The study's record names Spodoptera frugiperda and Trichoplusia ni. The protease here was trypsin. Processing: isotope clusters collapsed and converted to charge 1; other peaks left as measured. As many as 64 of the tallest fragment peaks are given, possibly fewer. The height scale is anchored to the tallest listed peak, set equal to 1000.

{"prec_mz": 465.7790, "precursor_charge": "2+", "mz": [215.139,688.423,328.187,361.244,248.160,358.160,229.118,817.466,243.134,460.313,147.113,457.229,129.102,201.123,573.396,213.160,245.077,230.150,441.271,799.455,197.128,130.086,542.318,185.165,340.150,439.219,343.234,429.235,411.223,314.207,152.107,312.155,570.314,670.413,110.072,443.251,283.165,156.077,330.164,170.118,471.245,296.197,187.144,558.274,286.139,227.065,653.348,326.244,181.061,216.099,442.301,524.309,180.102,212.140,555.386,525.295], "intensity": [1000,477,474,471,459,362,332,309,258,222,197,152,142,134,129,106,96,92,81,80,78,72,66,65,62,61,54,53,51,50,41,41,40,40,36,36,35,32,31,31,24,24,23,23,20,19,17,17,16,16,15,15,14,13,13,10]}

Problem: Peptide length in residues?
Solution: 8 residues long.

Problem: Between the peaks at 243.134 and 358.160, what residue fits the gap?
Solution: The spacing of 115.026 matches aspartate (D), whose residue mass is 115.027.

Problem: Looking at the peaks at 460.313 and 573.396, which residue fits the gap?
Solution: The two peaks differ by 113.083; this matches leucine or isoleucine (L/I), residue mass 113.084.

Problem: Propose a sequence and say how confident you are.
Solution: LEDIVLTK, very high

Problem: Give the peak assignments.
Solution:
129.10,y1-H2O
130.09,y1-NH3
147.11,y1
185.17,int(IV-CO)
201.12,int(DI-CO)
213.16,int(IV)
215.14,a2
227.07,int(ED-H2O)
229.12,int(DI)
230.15,y2-H2O
243.13,b2
245.08,int(ED)
248.16,y2
296.20,int(VLT-H2O)
314.21,int(VLT)
326.24,int(IVL)
328.19,int(DIV)
330.16,a3
340.15,b3-H2O
343.23,y3-H2O
358.16,b3
361.24,y3
441.27,int(DIVL)
442.30,y4-H2O
443.25,a4
457.23,int(EDIV)
460.31,y4
471.25,b4
542.32,a5
555.39,y5-H2O
570.31,b5
573.40,y5
670.41,y6-H2O
688.42,y6
799.46,y7-H2O
817.47,y7

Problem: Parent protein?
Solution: Presequence protease, mitochondrial (SFRICE_041661, A0A2H1W6R8, Spodoptera frugiperda), residues 559 to 566; the same sequence is also encoded elsewhere (other genes: 1).

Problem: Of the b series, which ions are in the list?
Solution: b2, b3, b4 and b5.